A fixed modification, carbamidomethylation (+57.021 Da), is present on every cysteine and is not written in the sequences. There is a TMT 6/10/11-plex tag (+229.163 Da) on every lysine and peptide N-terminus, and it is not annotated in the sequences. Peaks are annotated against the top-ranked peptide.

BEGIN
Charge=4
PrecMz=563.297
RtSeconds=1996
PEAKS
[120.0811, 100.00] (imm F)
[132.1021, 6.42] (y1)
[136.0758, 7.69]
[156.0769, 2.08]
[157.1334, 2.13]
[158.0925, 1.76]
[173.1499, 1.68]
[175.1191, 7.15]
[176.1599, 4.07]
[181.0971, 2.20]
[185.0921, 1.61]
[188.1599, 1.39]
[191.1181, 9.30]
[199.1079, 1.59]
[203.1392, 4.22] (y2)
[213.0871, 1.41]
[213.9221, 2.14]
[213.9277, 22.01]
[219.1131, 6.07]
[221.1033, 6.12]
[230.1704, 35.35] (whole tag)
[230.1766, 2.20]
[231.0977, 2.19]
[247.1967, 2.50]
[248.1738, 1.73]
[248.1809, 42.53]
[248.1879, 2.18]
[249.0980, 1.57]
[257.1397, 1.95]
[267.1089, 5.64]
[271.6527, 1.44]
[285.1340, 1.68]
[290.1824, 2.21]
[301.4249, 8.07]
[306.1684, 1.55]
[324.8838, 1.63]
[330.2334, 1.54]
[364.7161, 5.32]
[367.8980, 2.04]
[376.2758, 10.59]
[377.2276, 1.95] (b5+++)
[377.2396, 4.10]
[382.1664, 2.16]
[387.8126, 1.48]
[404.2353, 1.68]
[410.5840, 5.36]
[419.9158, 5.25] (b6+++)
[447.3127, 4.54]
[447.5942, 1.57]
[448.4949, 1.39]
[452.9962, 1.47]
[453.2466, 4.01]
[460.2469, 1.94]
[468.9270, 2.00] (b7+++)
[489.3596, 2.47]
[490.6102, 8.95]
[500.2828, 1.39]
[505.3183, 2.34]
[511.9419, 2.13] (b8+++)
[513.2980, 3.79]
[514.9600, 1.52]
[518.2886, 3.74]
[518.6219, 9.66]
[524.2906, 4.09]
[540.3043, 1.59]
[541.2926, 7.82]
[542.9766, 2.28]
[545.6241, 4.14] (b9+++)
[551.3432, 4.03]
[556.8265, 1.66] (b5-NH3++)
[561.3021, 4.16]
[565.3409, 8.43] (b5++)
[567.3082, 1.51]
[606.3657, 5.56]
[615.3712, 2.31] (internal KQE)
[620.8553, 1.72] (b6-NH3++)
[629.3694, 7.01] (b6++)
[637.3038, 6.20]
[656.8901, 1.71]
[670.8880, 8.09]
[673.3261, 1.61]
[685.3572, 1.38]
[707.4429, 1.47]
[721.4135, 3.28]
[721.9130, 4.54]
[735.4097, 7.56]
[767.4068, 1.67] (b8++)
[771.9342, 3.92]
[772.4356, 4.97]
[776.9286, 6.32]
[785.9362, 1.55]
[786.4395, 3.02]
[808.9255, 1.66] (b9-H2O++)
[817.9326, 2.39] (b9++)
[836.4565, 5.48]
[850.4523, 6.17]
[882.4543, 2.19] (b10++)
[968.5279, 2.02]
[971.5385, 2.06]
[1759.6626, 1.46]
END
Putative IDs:
1) RKQEEQM(ox)ETEHFAL, probability 95%
Modifications: oxidation on M7 | Calculated monoisotopic mass: 2249.1516 Da | Explained intensity: 35% | Source protein: PC4 and SFRS1-interacting protein (Psip1, A2BI12) | Organism: Mus musculus

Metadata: Organism: Mus musculus. Cleavage enzyme: trypsin. Peptides were fragmented with HCD and the spectra were recorded on Q Exactive HF.